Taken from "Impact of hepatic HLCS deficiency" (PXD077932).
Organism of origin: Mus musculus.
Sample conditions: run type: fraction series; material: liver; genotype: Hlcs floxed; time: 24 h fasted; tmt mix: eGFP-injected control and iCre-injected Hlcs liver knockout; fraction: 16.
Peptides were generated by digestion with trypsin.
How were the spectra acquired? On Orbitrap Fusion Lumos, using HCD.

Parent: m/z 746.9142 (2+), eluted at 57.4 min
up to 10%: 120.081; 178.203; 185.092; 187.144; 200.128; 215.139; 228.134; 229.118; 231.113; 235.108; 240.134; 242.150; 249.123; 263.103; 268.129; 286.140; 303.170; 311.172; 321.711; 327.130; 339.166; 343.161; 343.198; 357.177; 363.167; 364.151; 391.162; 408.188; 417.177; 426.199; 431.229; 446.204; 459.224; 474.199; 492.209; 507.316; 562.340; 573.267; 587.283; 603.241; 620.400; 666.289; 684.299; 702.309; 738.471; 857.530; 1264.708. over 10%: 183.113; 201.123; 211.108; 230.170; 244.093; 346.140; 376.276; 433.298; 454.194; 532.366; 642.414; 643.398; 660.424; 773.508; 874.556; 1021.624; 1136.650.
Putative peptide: EVGADFTIQVGK[TMT6plex] (high)
Explained intensity: 85%
Backbone bonds with an ion: 10 of 11
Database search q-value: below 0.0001
Source protein: Sorbitol dehydrogenase (Sord, Q64442)
Residues: 215-226
Organism: Mus musculus
Precursor neutral mass: 1491.814 Da
Order not shown by the fragments: E1-V2
Assignments: 433.298 y2; 660.424 y4; 532.366 y3; 773.508 y5; 874.556 y6; 643.398 y4-NH3; 244.093 int(GAD); 376.276 y1; 230.170 whole tag; 201.123 a2; 211.108 b2-H2O; 454.194 b5-H2O; 1021.624 y7; 346.140 int(DFT-H2O); 642.414 y4-H2O; 1136.650 y8; 120.081 immonium F; 339.166 b4-H2O; 268.129 b3-H2O; 235.108 int(DF-CO); 343.161 int(VGAD); 364.151 int(DFT); 702.309 b7-H2O; 249.123 int(FT); 231.113 int(FT-H2O); 229.118 b2; 286.140 b3; 242.150 int(IQ); 263.103 int(DF); 1264.708 y10; 228.134 int(QV); 357.177 b4; 187.144 int(TI-CO); 391.162 int(GADF); 857.530 y6-NH3; 343.198 int(TIQ); 215.139 int(TI)